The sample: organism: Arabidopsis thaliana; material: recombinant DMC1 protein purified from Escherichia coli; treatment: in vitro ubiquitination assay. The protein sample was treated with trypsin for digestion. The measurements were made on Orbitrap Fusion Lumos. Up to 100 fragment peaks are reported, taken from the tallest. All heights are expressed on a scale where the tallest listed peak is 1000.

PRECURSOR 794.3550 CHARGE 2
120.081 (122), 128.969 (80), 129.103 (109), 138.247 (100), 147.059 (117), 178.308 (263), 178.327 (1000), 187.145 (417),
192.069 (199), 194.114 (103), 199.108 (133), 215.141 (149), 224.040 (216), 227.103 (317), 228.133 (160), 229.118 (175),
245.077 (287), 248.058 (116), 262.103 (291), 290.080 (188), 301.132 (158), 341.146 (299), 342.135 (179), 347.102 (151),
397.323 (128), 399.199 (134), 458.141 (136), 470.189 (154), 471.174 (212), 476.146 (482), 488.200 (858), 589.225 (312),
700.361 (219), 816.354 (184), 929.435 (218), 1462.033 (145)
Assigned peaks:
147.059,a1
199.108,internal-PE-CO
227.103,internal-PE
228.133,internal-IN
245.077,y2-NH3
262.103,y2
290.080,b2
341.146,internal-NPE
347.102,b3
399.199,internal-NIGN
458.141,b4-H2O
470.189,y4-H2O
471.174,y4-NH3
476.146,b4
488.200,y4
589.225,b5
816.354,b7
929.435,b8
Likeliest peptide: C(+71.04)DGEIINIGNPENE
Conf.: 0.99
Calculated monoisotopic mass: 1586.6883 Da
Precursor mass error: +4.5 ppm
Intensity explained: 54%
Bonds covered: 8 of 13
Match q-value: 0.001